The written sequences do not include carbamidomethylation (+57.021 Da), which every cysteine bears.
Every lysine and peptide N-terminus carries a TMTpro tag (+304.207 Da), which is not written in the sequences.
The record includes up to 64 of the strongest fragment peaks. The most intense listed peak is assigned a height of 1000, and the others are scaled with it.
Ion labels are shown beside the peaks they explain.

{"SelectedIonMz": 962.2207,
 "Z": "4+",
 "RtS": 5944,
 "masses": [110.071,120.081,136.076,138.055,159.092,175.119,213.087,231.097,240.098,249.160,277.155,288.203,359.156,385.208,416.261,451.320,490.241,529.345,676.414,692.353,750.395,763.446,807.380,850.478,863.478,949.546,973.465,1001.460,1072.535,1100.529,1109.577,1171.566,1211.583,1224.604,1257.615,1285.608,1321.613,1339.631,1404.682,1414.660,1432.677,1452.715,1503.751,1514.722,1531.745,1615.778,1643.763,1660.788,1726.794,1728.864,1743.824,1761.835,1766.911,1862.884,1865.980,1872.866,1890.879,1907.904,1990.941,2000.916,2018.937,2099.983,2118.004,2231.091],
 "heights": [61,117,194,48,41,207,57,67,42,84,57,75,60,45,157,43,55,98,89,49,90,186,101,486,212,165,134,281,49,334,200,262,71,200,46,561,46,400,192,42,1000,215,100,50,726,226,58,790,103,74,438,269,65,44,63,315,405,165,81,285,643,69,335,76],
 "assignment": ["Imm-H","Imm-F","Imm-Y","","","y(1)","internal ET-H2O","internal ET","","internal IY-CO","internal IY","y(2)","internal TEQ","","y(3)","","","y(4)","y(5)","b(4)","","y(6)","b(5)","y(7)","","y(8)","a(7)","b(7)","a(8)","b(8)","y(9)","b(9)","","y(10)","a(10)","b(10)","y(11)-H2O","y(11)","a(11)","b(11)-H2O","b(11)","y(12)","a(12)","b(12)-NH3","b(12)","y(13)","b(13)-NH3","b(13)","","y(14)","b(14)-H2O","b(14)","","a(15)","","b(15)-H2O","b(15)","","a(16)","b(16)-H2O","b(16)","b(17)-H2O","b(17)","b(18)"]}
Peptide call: GTNDDGHVANFVETEQVIYLDDCVSSFIQIR (confident, 99%)
Chemical formula: C161[13C]7H258N42[15N]2O57S
Theoretical neutral mass: 3844.8539 Da
Mass error: -0.0 ppm
Share of listed intensity explained: 92%
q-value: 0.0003
Observed mass: 3844.854 Da
Order taken from the database: G1-D4, G6-H7

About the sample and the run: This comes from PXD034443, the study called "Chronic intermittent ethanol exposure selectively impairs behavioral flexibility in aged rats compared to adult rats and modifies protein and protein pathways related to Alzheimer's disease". The sample was taken from Rattus norvegicus. The sample: material: hippocampus; time: young adult (8 weeks old at start); tmt mix: ethanol gavage and water gavage rats; fraction: 18. Protein cleavage by trypsin. The experiment used Q Exactive HF as its mass spectrometer.